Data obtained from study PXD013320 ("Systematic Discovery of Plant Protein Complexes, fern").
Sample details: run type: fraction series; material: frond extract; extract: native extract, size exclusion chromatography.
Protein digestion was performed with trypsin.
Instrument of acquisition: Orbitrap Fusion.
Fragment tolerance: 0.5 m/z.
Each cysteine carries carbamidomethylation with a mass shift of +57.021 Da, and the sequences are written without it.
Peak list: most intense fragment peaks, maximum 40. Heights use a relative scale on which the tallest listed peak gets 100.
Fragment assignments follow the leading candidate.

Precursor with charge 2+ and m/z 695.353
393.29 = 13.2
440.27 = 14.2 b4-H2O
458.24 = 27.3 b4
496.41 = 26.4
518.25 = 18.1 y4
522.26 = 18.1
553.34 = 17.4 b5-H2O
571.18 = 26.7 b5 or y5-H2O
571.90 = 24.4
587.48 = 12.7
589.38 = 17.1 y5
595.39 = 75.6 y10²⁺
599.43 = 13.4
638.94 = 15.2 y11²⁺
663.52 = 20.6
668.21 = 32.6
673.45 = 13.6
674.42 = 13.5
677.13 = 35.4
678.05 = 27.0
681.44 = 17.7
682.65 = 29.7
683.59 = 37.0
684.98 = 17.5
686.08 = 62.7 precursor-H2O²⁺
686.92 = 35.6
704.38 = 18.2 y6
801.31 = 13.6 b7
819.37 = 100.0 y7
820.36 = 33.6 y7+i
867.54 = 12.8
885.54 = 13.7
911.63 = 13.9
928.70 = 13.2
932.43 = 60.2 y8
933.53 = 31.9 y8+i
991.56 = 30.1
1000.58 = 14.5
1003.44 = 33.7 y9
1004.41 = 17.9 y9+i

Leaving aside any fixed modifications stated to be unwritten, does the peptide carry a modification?
No, none to report.

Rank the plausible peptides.
LSWAIDDATLER
ID confidence: confident

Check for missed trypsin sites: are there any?
None present.